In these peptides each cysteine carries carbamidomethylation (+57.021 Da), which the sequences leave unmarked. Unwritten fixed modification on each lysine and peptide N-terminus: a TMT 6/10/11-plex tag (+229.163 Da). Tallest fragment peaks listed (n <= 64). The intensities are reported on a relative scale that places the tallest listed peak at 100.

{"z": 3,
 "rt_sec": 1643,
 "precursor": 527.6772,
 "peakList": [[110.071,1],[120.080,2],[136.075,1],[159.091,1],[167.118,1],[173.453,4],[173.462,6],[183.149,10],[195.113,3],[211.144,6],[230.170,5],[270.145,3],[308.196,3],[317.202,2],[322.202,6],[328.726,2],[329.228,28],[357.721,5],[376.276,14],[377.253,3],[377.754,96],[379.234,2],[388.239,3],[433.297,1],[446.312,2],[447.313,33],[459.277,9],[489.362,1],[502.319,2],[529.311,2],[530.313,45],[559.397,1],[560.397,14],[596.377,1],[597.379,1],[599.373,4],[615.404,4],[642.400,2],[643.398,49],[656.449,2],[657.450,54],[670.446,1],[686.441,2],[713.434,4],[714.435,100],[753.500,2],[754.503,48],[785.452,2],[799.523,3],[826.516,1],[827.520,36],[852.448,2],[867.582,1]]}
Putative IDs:
#1 SAAAIALPPIAK	confident, 99%
Modifications: only the fixed ones
Precursor error: +1.9 ppm
Explained intensity: 90%
Backbone bonds with an ion: 11 of 11
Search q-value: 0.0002
Neutral mass: 1580.010 Da
Order taken from the database: none
Fragment assignments:
int(PP-CO) 167.118
int(LP-CO) 183.149
int(PP) 195.113
int(LP) 211.144
tag ion 230.170
int(LPP) 308.196
b1 317.202
y4^2+ 329.228
y1 376.276
y5^2+ 377.754
int(ALPP) 379.234
b2 388.239
y2 447.313
b3 459.277
a4 502.319
b4 530.313
y3 560.397
a5 615.404
b5 643.398
y4 657.450
a6 686.441
b6 714.435
y5 754.503
a7 799.523
b7 827.520
y6 867.582

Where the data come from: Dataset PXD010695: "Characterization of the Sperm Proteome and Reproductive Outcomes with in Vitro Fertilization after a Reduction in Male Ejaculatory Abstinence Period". This one is from Homo sapiens. Sample details: material: sperm from semen; clinical group: normal. The proteins underwent trypsin digestion. Spectra were acquired by HCD fragmentation; the instrument was Orbitrap Fusion.